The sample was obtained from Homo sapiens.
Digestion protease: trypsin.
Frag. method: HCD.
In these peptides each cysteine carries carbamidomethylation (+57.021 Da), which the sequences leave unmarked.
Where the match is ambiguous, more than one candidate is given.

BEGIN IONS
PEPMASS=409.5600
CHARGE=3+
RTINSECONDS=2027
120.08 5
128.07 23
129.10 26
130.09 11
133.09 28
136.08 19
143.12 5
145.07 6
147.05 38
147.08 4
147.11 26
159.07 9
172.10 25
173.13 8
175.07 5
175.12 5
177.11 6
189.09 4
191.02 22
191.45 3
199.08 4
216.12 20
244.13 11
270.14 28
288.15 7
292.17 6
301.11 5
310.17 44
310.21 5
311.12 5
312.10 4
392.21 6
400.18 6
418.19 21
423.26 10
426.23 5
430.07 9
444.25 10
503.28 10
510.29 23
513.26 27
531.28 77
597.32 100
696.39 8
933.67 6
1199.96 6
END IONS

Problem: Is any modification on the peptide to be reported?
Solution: None.

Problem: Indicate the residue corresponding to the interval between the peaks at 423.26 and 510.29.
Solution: The separation is 87.03, consistent with serine (S) at residue mass 87.03.

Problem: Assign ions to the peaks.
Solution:
- y_1, 147.11
- y_2, 310.17
- y_3, 423.26
- y_4, 510.29
- y_5, 597.32
- y_6, 696.39
- b_2, 244.13
- b_4, 418.19
- b_5, 531.28
- y_1-18, 129.10
- y_1-17, 130.09
- y_2-18, 292.17
- y_2-17^2, 147.08
- b_4-18, 400.18
- b_5-18, 513.26
- a_5, 503.28
- int. SS, 175.07
- int. SSL-18, 270.14
- int. SSL, 288.15
- imm Y, 136.08

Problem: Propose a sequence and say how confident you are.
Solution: DKSSLVSSLYK
Reliability: highly likely, 90%

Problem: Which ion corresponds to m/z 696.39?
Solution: Ion y_6 is the peak at m/z 696.39: the last 6 residues (VSSLYK), charge 1+.

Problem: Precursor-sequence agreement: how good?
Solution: Compared with the calculated m/z (409.5591), the error amounts to +2.2 ppm.